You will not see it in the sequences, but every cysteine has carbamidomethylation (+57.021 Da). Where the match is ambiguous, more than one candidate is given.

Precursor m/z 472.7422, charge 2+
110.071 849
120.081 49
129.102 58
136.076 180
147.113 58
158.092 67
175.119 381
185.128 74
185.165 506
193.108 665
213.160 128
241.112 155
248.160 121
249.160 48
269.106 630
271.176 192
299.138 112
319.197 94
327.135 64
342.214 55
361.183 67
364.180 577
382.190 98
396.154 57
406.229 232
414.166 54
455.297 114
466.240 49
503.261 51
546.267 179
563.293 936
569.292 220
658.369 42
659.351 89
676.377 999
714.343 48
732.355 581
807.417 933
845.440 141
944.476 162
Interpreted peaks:
| m/z | ion |
|---|---|
| 110.071 | H immonium |
| 120.081 | F immonium |
| 158.092 | y1-NH3 |
| 175.119 | y1 |
| 241.112 | a2 |
| 269.106 | b2 |
| 364.180 | b3-H2O |
| 382.190 | b3 |
| 466.240 | y4 |
| 546.267 | y5-NH3 |
| 563.293 | y5 |
| 658.369 | y6-H2O |
| 659.351 | y6-NH3 |
| 676.377 | y6 |
| 807.417 | y7 |
| 944.476 | p |
Assignment: HMLPSGFR
Confidence in the match: very strong
Elemental formula: C42H65N13O10S | Share of listed intensity explained: 61% | Bond coverage: 5 of 7 | Observed mass: 943.470 Da

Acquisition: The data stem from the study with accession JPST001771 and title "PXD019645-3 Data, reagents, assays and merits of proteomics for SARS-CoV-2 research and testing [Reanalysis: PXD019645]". Sample details: material: cells. Cleaved with trypsin. Source instrument: Orbitrap Fusion Lumos.